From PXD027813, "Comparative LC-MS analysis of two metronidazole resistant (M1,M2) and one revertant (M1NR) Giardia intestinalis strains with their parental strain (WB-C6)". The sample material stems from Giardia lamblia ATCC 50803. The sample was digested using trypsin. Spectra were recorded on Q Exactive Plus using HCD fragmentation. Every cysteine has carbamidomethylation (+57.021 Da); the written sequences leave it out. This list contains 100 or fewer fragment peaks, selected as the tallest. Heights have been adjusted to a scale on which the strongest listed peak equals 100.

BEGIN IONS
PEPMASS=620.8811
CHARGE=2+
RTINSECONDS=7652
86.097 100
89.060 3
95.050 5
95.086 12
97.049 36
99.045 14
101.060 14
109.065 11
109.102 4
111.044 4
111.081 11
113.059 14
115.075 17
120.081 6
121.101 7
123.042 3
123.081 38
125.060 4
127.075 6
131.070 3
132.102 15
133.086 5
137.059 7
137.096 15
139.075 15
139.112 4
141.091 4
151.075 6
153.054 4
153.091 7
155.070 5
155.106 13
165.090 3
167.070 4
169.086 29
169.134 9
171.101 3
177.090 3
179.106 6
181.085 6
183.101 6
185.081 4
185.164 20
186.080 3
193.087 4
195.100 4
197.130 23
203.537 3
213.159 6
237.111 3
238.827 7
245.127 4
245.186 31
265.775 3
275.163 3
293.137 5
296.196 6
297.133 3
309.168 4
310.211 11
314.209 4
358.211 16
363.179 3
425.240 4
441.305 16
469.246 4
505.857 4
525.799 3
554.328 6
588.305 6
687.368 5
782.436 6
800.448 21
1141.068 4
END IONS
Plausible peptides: {"VITEPFLPVLL": "99%"}
Elemental formula: C62H101N11O15
Theoretical neutral mass: 1239.7479 Da
Explained intensity: 37%
Bond coverage: 6 of 10
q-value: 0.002
Source protein: Uncharacterized protein (GL50803_004266, A8BUI2)
Location: 48-58
Measured neutral mass: 1239.748 Da
Stretches of unproven order: V1-I2, E4-F6, P8-V9
Assignments: 86.10 immonium L/I; 120.08 immonium F; 132.10 y1; 185.16 a2; 213.16 b2; 245.19 y2; 296.20 b3-H2O; 310.21 LPV internal; 314.21 b3; 358.21 PFL internal; 425.24 b4-H2O; 441.31 y4; 687.37 b6; 782.44 b7-H2O; 800.45 b7